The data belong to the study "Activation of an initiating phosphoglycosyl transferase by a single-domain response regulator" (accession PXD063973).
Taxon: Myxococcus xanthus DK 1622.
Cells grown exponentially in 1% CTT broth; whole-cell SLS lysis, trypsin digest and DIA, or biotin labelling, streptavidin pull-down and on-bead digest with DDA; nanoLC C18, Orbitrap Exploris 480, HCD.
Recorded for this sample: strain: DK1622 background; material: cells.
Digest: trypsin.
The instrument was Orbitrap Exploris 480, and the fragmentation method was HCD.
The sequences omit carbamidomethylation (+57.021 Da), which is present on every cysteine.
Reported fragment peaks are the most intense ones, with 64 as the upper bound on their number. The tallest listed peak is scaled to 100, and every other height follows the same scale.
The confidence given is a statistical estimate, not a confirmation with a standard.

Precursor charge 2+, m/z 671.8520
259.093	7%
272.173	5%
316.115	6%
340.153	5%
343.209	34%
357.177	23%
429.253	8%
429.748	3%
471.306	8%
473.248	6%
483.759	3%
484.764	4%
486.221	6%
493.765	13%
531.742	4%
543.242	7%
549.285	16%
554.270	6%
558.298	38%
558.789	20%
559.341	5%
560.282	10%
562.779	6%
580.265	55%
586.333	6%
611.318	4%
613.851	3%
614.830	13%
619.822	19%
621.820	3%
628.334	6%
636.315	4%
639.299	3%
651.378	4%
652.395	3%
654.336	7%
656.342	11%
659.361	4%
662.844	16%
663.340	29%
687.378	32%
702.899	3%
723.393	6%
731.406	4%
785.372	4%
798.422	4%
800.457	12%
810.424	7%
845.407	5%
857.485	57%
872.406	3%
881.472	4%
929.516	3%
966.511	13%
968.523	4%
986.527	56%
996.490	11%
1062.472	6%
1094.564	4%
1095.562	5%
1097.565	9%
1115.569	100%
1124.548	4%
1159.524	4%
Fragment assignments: 343.209 (y3), 471.306 (y4), 687.378 (y6), 800.457 (y7), 857.485 (y8), 429.253 (y8++), 986.527 (y9), 493.765 (y9++), 1115.569 (y10), 558.298 (y10++), 614.830 (y11++), 357.177 (b3), 486.221 (b4), 543.242 (b5), 785.372 (b7), 872.406 (b8), 1097.565 (b10), 549.285 (b10++), 968.523 (y9-H2O), 484.764 (y9-H2O++), 340.153 (b3-NH3), 639.299 (b6-NH3), 662.844 (precursor-H2O++), 663.340 (precursor-NH3++), 259.093 (EE internal), 316.115 (EEG internal)
Proposed sequence: NIEEGLESKPAR
Confidence: 0.99
Theoretical neutral mass: 1341.6888 Da; Error: +0.4 ppm; Matched intensity: 65%; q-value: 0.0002; Specificity: one end was not made by the enzyme